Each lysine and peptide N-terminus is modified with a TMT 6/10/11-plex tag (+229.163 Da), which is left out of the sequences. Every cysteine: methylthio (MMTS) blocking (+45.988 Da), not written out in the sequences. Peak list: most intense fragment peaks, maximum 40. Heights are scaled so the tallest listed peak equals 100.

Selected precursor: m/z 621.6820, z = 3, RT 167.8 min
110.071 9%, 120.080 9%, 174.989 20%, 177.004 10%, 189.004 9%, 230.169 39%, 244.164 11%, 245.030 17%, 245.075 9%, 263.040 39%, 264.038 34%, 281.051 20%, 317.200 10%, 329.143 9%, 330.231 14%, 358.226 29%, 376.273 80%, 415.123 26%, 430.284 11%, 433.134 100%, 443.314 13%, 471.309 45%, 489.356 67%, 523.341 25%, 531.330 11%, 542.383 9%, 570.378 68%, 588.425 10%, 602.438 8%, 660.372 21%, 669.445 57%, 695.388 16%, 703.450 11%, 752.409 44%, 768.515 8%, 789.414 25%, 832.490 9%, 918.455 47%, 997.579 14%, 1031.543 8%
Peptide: SLTEEEIEDVLK (high)
Chemical formula: C76[13C]8H141N15[15N]2O29
Calculated monoisotopic mass: 1862.0290 Da
Intensity explained: 34%
Bond coverage: 11 of 11
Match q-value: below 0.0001
Identified fragments: whole tag 230.169 | b1 317.200 | y1 376.273 | b2 430.284 | y2 489.356 | b3 531.330 | y3 588.425 | b4 660.372 | y4 703.450 | b5 789.414 | y5 832.490 | b6 918.455 | b7 1031.543

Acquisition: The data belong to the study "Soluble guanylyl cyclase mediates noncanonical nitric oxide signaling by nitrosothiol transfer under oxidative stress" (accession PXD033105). The study covers Mus musculus and Rattus norvegicus. The peptides result from digestion with trypsin. Acquisition instrument: Q Exactive HF.